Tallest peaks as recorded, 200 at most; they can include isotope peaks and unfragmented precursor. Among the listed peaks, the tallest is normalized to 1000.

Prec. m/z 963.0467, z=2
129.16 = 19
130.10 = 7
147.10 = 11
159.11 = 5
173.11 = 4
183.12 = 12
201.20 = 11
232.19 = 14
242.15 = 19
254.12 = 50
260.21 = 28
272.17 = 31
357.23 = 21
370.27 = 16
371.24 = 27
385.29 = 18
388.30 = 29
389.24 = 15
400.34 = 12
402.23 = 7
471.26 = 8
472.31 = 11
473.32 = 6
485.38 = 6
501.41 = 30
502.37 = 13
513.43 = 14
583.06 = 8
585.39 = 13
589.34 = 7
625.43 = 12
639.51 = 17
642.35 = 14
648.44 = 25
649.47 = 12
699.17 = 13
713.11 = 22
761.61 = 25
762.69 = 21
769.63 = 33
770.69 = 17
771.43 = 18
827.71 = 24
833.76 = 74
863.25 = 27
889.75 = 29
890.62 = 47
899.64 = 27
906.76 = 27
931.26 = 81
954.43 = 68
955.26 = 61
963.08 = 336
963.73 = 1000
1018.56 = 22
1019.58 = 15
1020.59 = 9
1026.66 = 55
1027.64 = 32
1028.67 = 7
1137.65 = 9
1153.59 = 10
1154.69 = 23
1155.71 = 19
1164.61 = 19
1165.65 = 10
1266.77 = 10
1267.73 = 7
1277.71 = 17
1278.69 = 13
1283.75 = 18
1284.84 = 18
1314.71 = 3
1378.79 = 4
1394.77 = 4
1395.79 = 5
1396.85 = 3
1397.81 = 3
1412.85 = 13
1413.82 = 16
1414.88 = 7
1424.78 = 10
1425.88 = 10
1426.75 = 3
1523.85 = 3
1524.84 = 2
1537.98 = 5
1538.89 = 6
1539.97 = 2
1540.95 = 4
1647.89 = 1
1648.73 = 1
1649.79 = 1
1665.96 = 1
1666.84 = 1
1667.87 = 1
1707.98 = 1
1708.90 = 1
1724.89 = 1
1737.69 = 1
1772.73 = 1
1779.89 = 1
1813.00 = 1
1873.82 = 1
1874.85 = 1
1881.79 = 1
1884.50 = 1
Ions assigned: 833.76 (b14++); 954.43 (parent-H2O++); 1026.66 (y8+); 254.12 (b3-H2O+); 769.63 (b13++); 1027.64 (y8+ isotope); 272.17 (b3+); 501.41 (y4+); 889.75 (y7+); 388.30 (y3+); 260.21 (y2+); 863.25 (y14++); 371.24 (y3-NH3+); 906.76 (y15++); 899.64 (b8+); 761.61 (y6+); 648.44 (y5+); 827.71 (y13++); 1154.69 (y9+); 713.11 (b12++); 1018.56 (b9-H2O+); 357.23 (a4+); 242.15 (y2-H2O+); 129.16 (y1-H2O+); 1164.61 (b10+); 1155.71 (y9+ isotope); 1284.84 (y10+ isotope); 1283.75 (y10+); 771.43 (b7+); 385.29 (b4+); 639.51 (b11++); 1277.71 (b11+); 370.27 (y3-H2O+); 513.43 (b5+); 642.35 (b6+); 502.37 (y4+ isotope); 1412.85 (y11+); 1278.69 (b11+ isotope); 649.47 (y5+ isotope); 183.12 (b2-H2O+); 625.43 (b6-NH3+); 147.10 (y1+); 201.20 (b2+); 1165.65 (b10+ isotope); 1266.77 (y10-NH3+); 1424.78 (b12+); 1425.88 (b12+ isotope); 1137.65 (y9-NH3+); 583.06 (b10++); 1267.73 (y10-NH3+ isotope); 485.38 (a5+); 1538.89 (b13+ isotope); 1395.79 (y11-NH3+); 1537.98 (b13+); 173.11 (a2+); 1394.77 (y11-H2O+); 1540.95 (y12+); 1396.85 (y11-NH3+ isotope); 1523.85 (y12-NH3+); 1524.84 (y12-NH3+ isotope); 1665.96 (b14+); 1647.89 (b14-H2O+); 1707.98 (y14-NH3+); 1708.90 (y14-NH3+ isotope)
Matches:
* LSALQEEKHQLFLQLK, secure, 99%
Mods: none
Molecular formula: C88H145N23O25
Calculated monoisotopic mass: 1924.0782 Da
Mass error: +0.3 ppm
Explained intensity: 40%
Measured neutral mass: 1924.079 Da
Order taken from the database: none

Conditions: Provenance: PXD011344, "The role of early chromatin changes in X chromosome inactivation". Organism of origin: Mus musculus. The protease used was trypsin. Run on Orbitrap Fusion, fragmented with HCD. Fragment masses are of low resolution, good to about 0.5 m/z.